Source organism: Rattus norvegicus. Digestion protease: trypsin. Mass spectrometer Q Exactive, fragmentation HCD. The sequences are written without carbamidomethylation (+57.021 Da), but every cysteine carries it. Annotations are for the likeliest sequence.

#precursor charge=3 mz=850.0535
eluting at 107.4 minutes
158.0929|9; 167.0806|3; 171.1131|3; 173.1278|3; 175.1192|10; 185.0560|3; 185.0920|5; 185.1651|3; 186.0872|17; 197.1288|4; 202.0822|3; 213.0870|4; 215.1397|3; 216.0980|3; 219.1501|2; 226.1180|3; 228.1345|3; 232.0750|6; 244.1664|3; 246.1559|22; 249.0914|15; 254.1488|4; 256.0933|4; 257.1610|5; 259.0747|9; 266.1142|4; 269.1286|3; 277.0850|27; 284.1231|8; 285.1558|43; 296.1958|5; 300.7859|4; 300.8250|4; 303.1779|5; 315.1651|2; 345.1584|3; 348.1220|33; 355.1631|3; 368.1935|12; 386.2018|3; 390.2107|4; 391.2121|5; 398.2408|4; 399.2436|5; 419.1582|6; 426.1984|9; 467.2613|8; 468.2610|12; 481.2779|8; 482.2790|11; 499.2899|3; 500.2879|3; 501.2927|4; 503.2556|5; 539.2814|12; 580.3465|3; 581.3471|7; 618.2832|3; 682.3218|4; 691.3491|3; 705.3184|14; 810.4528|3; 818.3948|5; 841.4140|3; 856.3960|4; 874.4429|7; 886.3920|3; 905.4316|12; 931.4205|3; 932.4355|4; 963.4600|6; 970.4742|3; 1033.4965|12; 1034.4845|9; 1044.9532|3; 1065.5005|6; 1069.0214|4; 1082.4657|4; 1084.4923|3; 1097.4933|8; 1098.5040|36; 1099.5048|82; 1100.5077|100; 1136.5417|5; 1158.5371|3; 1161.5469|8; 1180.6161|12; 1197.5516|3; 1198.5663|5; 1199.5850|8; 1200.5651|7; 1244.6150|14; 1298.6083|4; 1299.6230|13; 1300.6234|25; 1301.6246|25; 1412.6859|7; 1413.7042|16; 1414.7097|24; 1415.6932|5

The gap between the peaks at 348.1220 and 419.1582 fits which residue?
That is a gap of 71.0362, so it matches alanine (A) (residue mass 71.0371).

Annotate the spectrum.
{"175.1192": "y1", "246.1559": "y2", "874.4429": "y8", "1034.4845": "y9", "1244.6150": "y11", "691.3491": "y12 2+", "856.3960": "y16 2+", "963.4600": "y18 2+", "1065.5005": "y20 2+", "1136.5417": "y22 2+", "277.0850": "b2", "348.1220": "b3", "419.1582": "b4", "886.3920": "b17 2+", "158.0929": "y1-NH3", "970.4742": "y9-CH4SO", "1180.6161": "y11-CH4SO", "213.0870": "b2-CH4SO", "259.0747": "b2-H2O", "284.1231": "b3-CH4SO", "355.1631": "b4-CH4SO", "249.0914": "a2", "216.0980": "int(SGA)"}

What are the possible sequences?
M(ox)EAAGFTISGADHPICPVM(ox)LGDAR (0.90)

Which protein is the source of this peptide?
Glycine C-acetyltransferase (Gcat, A0A0G2K2Q2), residues 331 to 354.

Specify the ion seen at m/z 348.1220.
The signal at m/z 348.1220 is annotated b3: the first 3 residues (MEA), charge 1+.

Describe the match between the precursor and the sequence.
Since the calculated m/z is 850.0591, the error works out to -6.6 ppm.

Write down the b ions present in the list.
b2, b3, b4 and b17.